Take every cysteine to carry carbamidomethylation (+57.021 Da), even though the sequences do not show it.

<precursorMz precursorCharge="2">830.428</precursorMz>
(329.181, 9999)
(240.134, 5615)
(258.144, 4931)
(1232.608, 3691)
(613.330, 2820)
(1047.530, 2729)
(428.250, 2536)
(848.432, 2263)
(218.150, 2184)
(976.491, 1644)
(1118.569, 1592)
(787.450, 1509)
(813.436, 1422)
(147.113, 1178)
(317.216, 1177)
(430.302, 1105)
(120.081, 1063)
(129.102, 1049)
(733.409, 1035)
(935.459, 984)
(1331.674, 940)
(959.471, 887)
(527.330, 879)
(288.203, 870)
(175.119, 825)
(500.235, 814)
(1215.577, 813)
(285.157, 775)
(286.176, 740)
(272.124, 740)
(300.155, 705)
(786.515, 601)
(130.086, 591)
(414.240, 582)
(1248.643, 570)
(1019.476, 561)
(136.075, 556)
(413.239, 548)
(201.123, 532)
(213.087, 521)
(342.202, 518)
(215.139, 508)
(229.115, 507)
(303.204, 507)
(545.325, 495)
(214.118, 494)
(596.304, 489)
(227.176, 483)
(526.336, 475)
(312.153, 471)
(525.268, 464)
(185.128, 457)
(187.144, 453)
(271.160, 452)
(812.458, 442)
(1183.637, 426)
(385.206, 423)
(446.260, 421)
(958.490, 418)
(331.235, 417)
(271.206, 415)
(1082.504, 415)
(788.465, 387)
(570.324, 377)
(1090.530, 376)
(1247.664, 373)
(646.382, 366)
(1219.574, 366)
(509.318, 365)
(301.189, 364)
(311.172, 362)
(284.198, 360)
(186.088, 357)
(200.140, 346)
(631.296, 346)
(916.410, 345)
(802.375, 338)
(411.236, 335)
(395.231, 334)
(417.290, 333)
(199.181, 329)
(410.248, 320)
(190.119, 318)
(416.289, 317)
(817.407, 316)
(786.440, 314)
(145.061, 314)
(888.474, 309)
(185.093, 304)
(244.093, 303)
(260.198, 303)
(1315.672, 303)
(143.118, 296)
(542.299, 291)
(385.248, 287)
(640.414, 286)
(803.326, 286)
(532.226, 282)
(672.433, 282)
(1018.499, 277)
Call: (+43.01)-TLAVNAAQDSTDLVAK
ID confidence: 0.99
Also possible: nothing close
Mods: carbamylation on the N-terminus | Theoretical neutral mass: 1658.8475 Da | Matched intensity: 64% | Backbone bonds with an ion: 15 of 15 | Source protein: T-complex protein 1 subunit alpha (TCP1, P17987) | Organism: Homo sapiens | Observed mass: 1658.841 Da
What each peak is: 129.10 y1-18, 130.09 y1-17, 145.06 b1, 147.11 y1, 185.13 LA internal, 186.09 NA internal, 200.14 y2-18, 201.12 y2-17, 214.12 VN internal, 218.15 y2, 240.13 b2-18, 244.09 QD internal, 258.14 b2, 284.20 LAV internal, 285.16 AVN internal, 301.19 a3, 311.17 b3-18, 317.22 y3, 329.18 b3, 428.25 b4, 430.30 y4, 525.27 b5-17, 542.30 b5, 545.33 y5, 596.30 b6-17, 613.33 b6, 646.38 y6, 733.41 y7, 848.43 y8, 958.49 y9-18, 959.47 y9-17, 976.49 y9, 1047.53 y10, 1118.57 y11, 1215.58 y12-17, 1232.61 y12, 1331.67 y13

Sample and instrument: Species sampled: Homo sapiens. Sample conditions: run type: fraction series; strain: HEK293; material: cells; dose: 250 µg peptide; fraction: 01. The fragmentation method was HCD.